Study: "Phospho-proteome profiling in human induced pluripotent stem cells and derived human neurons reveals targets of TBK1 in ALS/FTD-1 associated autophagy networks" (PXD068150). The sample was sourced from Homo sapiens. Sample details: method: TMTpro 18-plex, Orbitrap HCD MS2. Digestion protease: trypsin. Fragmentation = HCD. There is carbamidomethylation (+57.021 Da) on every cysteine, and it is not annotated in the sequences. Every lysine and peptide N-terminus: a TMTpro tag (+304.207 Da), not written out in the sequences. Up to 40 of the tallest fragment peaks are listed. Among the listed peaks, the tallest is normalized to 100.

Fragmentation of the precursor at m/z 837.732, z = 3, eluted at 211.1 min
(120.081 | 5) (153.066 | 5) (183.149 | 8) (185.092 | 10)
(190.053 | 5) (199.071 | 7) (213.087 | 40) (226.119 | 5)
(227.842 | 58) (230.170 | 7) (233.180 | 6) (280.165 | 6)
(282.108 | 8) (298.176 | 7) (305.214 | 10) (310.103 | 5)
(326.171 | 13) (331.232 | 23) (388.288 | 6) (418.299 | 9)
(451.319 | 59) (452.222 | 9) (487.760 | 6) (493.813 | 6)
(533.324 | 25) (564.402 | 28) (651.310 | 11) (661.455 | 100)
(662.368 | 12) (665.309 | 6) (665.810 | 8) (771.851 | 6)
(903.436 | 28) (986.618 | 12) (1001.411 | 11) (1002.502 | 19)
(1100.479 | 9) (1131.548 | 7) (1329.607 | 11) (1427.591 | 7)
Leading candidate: LDEGS[Phospho]DVES[Phospho]EPDLPLK [99%]
Calculated mass: 2510.1727 Da
Intensity explained: 69%
Bond coverage: 9 of 15
Measured neutral mass: 2510.174 Da
Order not fixed by the main ion series: G4-D6, E8-E10, P11-L13
Ions assigned:
mz,ion
185.092,PD-CO internal
213.087,PD internal
305.214,whole tag
326.171,PDL internal
331.232,y(3)++
418.299,b(1)+
451.319,y(1)+
493.813,y(6)++
533.324,b(2)+
564.402,y(2)+
661.455,y(3)+
662.368,b(3)+
903.436,b(6)-H3PO4+
986.618,y(6)+
1001.411,b(6)+
1002.502,b(7)-H3PO4+
1100.479,b(7)+
1131.548,b(8)-H3PO4+
1427.591,b(10)-H3PO4+